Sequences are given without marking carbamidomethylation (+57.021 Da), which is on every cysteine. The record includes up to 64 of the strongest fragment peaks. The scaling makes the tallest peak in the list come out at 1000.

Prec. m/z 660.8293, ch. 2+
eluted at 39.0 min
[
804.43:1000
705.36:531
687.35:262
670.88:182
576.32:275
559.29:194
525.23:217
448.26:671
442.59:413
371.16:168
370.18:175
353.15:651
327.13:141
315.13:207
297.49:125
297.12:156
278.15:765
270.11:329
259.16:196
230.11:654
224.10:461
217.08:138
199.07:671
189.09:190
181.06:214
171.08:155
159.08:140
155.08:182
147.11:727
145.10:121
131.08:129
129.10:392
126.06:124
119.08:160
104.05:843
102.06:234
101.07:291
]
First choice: ESATQVEQGIMK
Estimated probability: 0.99
Modified residues: none | Molecular formula: C54H93N15O21S | Theoretical neutral mass: 1319.6391 Da | Error: +3.7 ppm | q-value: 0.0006 | Source protein: HAMP domain-containing protein (HMPREF9195_01860, A0AA87TEF3) | Location: 161-172 | Residues the ladder does not order: E1-S2, A3-Q5, G9-I10
Peak assignments: 804.43 y7, 104.05 imm. M, 278.15 y2, 147.11 y1, 199.07 b2-H2O, 448.26 y4, 230.11 int(TQ), 705.36 y6, 129.10 y1-H2O, 270.11 b3-H2O, 101.07 imm. Q, 576.32 y5, 687.35 y6-H2O, 102.06 a1, 315.13 int(EQG), 559.29 y5-NH3, 189.09 a2, 371.16 b4-H2O, 297.12 int(EQG-H2O), 159.08 int(SA), 217.08 b2, 131.08 int(SA-CO)

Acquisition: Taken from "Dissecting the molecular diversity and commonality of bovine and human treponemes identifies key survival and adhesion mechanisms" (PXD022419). Experimental condition: material: cell pellet. The protease used was trypsin. Recorded on Q Exactive.